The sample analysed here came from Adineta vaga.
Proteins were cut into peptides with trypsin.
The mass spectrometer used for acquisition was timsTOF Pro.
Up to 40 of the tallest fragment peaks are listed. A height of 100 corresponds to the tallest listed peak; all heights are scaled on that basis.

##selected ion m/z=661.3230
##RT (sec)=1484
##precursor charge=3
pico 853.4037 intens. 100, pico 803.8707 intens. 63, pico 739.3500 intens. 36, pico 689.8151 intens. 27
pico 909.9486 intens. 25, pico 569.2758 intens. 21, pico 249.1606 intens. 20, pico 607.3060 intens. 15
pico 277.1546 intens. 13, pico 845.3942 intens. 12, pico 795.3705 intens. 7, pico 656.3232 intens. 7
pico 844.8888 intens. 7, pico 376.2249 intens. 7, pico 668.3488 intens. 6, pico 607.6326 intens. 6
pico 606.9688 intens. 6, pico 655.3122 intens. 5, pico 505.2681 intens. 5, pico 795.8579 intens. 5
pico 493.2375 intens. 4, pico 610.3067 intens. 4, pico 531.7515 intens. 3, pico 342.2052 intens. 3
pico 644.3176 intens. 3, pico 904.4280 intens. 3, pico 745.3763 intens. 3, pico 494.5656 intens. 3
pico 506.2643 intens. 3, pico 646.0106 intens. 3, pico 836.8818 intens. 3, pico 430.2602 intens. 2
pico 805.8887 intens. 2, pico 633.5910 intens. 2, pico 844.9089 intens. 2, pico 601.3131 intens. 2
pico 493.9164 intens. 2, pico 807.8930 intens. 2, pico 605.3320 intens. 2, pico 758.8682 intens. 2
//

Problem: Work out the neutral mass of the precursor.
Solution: The expression (m/z − 1.00728) × 3 evaluates to 1980.947 Da.

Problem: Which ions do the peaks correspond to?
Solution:
668.35 y5
531.75 y8++ +PC[+57.0215]H
689.82 y10++ +C[+57.0215]R
739.35 y11++ +V
803.87 y12++ +E
853.40 y13++ +V
569.28 y13+++
909.95 y14++ +L
606.97 y14+++
277.15 b2 +YL
376.22 b3 +V
505.27 b4 +E
904.43 b14++
844.89 y13-NH3++
249.16 a2
655.31 precursor-H2O+++
342.21 internal LVE
845.39 y13-NH3++ isotope

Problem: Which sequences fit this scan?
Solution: YLVEVC[+57.0215]RPC[+57.0215]HNEIHR, near certain